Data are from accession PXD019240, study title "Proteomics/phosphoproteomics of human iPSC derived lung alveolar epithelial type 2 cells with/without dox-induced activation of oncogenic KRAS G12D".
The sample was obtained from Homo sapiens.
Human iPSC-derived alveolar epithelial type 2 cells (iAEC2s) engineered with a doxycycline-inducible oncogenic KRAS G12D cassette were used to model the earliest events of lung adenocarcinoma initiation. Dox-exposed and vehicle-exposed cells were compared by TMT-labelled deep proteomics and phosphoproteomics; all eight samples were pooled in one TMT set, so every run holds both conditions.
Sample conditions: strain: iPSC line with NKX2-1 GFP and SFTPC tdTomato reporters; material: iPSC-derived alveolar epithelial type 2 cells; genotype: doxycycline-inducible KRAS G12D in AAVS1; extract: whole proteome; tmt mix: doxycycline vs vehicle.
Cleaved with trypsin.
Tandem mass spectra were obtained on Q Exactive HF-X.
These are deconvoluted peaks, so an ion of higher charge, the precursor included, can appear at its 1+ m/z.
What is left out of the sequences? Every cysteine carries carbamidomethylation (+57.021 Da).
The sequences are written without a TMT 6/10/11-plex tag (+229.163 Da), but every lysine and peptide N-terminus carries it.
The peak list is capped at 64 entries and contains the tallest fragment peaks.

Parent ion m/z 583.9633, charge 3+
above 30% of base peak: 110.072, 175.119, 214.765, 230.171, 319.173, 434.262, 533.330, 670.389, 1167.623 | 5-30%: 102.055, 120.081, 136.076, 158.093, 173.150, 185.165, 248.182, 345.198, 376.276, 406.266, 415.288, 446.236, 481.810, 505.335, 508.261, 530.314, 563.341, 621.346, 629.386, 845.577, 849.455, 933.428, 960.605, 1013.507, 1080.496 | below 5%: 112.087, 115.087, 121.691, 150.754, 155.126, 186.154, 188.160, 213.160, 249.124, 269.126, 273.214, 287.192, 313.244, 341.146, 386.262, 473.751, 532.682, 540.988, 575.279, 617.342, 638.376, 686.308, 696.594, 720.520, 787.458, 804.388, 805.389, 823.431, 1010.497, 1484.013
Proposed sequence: GFVHFETQEAAER
Confidence: 0.99
Molecular formula: C75[13C]4H117N20[15N]O24; Bonds covered: 9 of 12; Organism: Homo sapiens; Cleavage: one end was not made by the enzyme
Labelled peaks:
* 102.055 = imm(E)
* 110.072 = imm(H)
* 112.087 = imm(R-NH3)
* 120.081 = imm(F)
* 158.093 = y1-NH3
* 175.119 = y1
* 230.171 = tag ion
* 287.192 = b1
* 406.266 = a2
* 434.262 = b2
* 446.236 = y4
* 473.751 = b6²⁺
* 505.335 = a3
* 533.330 = b3
* 575.279 = y5
* 670.389 = b4
* 686.308 = y6-NH3
* 804.388 = y7
* 805.389 = y7 M+1
* 933.428 = y8
* 1080.496 = y9